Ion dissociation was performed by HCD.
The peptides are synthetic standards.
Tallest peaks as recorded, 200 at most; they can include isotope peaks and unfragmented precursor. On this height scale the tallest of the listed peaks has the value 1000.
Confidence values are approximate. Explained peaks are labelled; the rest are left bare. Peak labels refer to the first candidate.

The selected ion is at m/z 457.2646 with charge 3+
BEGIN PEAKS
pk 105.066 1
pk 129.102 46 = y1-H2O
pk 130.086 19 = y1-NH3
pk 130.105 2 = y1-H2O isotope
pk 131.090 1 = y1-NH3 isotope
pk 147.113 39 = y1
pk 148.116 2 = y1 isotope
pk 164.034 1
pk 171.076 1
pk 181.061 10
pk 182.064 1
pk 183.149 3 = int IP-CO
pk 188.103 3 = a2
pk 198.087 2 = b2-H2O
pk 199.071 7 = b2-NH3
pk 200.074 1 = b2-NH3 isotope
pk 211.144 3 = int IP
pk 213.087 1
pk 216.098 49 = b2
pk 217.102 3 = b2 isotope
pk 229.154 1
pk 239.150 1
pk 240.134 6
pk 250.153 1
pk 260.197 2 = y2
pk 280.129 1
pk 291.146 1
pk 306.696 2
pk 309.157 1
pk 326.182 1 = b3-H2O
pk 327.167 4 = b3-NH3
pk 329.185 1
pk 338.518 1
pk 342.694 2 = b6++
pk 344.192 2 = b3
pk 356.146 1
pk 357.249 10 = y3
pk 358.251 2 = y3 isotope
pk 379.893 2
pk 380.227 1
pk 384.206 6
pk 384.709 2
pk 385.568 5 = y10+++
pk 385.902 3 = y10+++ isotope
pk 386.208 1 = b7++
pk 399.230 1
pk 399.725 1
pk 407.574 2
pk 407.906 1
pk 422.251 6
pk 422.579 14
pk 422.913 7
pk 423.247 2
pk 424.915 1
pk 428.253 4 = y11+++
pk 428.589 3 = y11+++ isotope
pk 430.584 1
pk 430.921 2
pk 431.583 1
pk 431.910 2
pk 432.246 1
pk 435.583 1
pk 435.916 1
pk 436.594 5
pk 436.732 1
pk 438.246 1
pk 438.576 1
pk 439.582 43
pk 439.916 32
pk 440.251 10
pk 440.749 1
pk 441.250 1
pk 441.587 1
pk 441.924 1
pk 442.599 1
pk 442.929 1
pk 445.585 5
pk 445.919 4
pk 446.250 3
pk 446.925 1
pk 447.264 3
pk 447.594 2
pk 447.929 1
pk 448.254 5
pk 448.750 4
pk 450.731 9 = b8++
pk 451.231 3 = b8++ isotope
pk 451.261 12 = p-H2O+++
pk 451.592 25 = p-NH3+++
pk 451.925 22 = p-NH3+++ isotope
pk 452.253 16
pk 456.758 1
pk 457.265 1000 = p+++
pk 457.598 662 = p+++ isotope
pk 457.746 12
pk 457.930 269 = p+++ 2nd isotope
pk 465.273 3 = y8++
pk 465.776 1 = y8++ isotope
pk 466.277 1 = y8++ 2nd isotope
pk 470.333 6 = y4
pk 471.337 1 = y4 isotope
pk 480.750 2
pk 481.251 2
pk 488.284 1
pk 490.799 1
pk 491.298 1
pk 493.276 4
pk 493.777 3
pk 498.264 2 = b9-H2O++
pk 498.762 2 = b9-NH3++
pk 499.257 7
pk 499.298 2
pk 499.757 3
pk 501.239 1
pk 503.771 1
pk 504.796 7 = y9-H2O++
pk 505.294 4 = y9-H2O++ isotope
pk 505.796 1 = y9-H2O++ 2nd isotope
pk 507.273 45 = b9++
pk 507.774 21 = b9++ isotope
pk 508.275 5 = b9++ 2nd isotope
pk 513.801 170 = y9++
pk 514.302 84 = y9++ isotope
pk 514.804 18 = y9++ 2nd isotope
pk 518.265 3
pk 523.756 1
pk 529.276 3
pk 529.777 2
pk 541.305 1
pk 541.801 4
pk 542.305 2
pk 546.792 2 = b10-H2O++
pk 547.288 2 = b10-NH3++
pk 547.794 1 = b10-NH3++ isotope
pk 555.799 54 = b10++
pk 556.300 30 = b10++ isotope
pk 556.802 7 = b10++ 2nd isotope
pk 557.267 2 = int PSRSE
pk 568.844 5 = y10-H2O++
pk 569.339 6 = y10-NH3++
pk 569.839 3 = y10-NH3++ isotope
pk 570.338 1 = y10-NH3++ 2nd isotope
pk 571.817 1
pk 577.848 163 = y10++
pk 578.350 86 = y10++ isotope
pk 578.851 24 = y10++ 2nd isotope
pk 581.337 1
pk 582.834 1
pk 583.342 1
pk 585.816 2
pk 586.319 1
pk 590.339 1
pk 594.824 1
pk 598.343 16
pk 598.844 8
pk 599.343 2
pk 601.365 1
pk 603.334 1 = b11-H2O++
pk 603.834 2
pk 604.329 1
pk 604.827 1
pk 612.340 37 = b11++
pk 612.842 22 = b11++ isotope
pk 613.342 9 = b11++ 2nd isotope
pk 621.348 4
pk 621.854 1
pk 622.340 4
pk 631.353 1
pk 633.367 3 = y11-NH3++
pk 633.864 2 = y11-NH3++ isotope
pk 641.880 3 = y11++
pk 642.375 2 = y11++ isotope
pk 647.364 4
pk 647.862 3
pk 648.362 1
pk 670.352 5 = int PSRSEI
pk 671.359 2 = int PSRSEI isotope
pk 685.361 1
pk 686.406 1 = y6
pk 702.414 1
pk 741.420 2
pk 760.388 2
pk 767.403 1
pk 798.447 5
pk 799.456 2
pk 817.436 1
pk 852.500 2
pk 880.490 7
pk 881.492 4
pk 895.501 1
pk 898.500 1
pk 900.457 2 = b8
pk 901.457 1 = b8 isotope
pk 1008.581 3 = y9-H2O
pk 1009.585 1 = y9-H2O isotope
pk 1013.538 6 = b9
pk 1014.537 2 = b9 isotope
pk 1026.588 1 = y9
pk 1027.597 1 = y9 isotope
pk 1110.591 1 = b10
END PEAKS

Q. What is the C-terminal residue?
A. Lysine, i.e. K.

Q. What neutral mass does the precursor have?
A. Computed: 1368.772 Da. Method: (m/z − 1.00728) × 3.

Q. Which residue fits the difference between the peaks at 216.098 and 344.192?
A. That is a gap of 128.094, so it matches lysine (K) (residue mass 128.095).

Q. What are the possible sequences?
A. SQKPSRSEIPIK, probability 0.99